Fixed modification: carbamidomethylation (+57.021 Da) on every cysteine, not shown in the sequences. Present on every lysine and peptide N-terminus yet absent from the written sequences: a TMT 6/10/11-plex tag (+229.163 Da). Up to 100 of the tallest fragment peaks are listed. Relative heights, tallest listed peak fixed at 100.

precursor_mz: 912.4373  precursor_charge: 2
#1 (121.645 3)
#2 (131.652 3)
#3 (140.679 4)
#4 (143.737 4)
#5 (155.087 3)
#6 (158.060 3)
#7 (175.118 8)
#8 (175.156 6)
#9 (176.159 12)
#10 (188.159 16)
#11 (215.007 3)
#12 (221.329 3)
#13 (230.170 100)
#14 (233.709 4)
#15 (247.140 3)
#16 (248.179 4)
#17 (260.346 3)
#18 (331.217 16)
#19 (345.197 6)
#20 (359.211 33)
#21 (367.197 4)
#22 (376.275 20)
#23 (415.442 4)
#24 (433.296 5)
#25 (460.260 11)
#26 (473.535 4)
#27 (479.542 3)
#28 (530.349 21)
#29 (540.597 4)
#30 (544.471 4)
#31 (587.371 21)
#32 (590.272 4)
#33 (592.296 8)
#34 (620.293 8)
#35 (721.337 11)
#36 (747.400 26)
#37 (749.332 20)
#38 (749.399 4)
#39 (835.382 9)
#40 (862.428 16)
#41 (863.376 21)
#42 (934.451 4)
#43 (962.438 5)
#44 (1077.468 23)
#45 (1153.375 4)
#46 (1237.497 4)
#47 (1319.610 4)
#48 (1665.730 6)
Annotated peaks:
y1 +K	376.275
y2 +G	433.296
y3 +P	530.349
y4 +G	587.371
y5 +C	747.400
y6 +D	862.428
b1 +E	359.211
b2 +T	460.260
b3 +C	620.293
b4 +E	749.332
b5 +N	863.376
b6 +V	962.438
b7 +D	1077.468
b8 +C	1237.497
a1	331.217
a3	592.296
a4	721.337
a5	835.382
a6	934.451
cleaved tag	230.170
Likeliest peptide: ETCENVDCGPGK (prob. 0.99)
Mods: only the fixed ones; Elemental formula: C68[13C]8H124N18[15N]2O27S2; Monoisotopic mass: 1822.8595 Da; Error: +0.3 ppm; Bond coverage: 11 of 11; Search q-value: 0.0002; Protein match: Follistatin (FST, P19883); Species: Homo sapiens

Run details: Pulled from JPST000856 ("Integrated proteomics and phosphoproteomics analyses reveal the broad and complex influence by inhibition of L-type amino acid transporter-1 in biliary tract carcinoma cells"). Species: Homo sapiens. Conditions of this sample: strain: KKU-213; material: biliary tract cancer cells; extract: whole proteome. The proteins were cleaved with trypsin. MS used: Q Exactive.